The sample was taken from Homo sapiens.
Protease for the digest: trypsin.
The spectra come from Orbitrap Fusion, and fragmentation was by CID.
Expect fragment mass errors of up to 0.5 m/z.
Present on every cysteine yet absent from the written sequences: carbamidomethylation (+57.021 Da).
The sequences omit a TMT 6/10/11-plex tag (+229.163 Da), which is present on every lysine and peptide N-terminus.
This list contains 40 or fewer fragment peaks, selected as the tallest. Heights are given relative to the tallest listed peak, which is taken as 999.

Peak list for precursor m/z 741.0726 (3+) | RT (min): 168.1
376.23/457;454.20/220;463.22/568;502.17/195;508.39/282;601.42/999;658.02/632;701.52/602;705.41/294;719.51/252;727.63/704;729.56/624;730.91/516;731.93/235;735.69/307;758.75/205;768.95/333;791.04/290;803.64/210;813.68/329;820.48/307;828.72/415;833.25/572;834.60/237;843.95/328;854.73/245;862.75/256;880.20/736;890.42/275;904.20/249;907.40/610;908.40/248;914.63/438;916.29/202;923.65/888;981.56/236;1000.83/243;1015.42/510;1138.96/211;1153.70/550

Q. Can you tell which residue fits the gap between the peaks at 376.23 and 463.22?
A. A difference of 86.99 is observed; it matches serine (S), residue mass 87.03.

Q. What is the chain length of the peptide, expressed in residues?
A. Residue count: 15.

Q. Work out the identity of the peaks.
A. 376.23 [y1] | 454.20 [b2-NH3 or y6++] | 463.22 [y2] | 508.39 [b7++] | 601.42 [b8++] | 658.02 [b9++] | 701.52 [b10++] | 705.41 [y4] | 758.75 [b11++] | 820.48 [y5] | 880.20 [b13++] | 890.42 [y6-NH3] | 907.40 [y6] | 908.40 [y6 isotope] | 914.63 [b14-H2O++] | 923.65 [b14++] | 1015.42 [b7]

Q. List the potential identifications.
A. {"LQQLTAMWLSDNQSK": "secure, 99%"}

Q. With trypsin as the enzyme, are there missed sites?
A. None were missed.

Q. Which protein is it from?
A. Erbin (ERBIN, Q96RT1), residues 390 to 404.

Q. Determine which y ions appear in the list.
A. y1, y2, y4, y5 and y6.

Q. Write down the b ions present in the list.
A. b7, b8, b9, b10, b11, b13 and b14.